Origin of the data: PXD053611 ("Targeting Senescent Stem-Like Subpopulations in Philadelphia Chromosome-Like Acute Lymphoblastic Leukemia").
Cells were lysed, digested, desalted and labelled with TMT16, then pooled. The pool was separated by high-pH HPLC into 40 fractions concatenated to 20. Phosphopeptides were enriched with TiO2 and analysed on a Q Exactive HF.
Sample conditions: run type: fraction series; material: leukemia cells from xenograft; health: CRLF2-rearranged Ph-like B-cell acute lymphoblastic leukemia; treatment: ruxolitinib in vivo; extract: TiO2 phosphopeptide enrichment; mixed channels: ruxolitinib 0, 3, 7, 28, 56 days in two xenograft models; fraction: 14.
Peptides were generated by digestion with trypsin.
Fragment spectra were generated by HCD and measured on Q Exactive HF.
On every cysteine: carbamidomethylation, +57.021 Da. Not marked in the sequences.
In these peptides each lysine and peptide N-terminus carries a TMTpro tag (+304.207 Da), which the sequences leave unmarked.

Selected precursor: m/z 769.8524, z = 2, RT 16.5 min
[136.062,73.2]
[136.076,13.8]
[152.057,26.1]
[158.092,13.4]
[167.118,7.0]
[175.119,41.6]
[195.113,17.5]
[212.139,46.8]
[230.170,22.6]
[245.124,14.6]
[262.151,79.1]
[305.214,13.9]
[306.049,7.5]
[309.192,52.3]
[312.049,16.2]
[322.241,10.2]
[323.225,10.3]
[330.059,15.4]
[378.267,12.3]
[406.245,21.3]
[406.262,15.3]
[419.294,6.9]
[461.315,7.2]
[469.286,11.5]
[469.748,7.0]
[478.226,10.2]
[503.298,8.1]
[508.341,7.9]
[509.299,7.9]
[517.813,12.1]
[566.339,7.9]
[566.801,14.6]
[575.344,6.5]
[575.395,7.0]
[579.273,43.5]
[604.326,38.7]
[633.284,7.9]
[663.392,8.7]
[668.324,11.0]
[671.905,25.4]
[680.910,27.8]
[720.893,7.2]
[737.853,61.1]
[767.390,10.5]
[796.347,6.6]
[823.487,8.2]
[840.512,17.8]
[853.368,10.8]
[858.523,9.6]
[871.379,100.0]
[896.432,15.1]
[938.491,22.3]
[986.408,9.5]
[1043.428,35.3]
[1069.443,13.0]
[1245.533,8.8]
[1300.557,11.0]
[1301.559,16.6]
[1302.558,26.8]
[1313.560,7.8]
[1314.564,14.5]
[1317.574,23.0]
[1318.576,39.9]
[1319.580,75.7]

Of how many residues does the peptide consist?
It has 10 residues.

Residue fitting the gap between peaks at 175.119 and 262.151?
Gap of 87.032 observed, consistent with residue mass 87.032 for serine (S).

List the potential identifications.
TM[+15.9949]DYETSESR
Assignment confidence: very strong

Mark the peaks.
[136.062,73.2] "?"
[136.076,13.8] "immonium Y"
[152.057,26.1] "?"
[158.092,13.4] "y1-NH3"
[167.118,7.0] "?"
[175.119,41.6] "y1"
[195.113,17.5] "?"
[212.139,46.8] "?"
[230.170,22.6] "?"
[245.124,14.6] "y2-NH3"
[262.151,79.1] "y2"
[305.214,13.9] "whole tag"
[306.049,7.5] "?"
[309.192,52.3] "?"
[312.049,16.2] "?"
[322.241,10.2] "?"
[323.225,10.3] "?"
[330.059,15.4] "?"
[378.267,12.3] "a1"
[406.245,21.3] "?"
[406.262,15.3] "b1"
[419.294,6.9] "?"
[461.315,7.2] "?"
[469.286,11.5] "?"
[469.748,7.0] "?"
[478.226,10.2] "y4"
[503.298,8.1] "?"
[508.341,7.9] "?"
[509.299,7.9] "?"
[517.813,12.1] "?"
[566.339,7.9] "?"
[566.801,14.6] "?"
[575.344,6.5] "?"
[575.395,7.0] "?"
[579.273,43.5] "y5"
[604.326,38.7] "b3-CH4SO"
[633.284,7.9] "?"
[663.392,8.7] "?"
[668.324,11.0] "b3"
[671.905,25.4] "?"
[680.910,27.8] "?"
[720.893,7.2] "?"
[737.853,61.1] "prec-CH4SO 2+"
[767.390,10.5] "b4-CH4SO"
[796.347,6.6] "?"
[823.487,8.2] "?"
[840.512,17.8] "?"
[853.368,10.8] "y7-H2O"
[858.523,9.6] "?"
[871.379,100.0] "y7"
[896.432,15.1] "b5-CH4SO"
[938.491,22.3] "?"
[986.408,9.5] "y8"
[1043.428,35.3] "?"
[1069.443,13.0] "y9-CH4SO"
[1245.533,8.8] "?"
[1300.557,11.0] "?"
[1301.559,16.6] "?"
[1302.558,26.8] "?"
[1313.560,7.8] "?"
[1314.564,14.5] "?"
[1317.574,23.0] "?"
[1318.576,39.9] "?"
[1319.580,75.7] "?"

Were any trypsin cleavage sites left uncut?
No site was missed.

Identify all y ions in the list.
y1, y2, y4, y5, y7 and y8.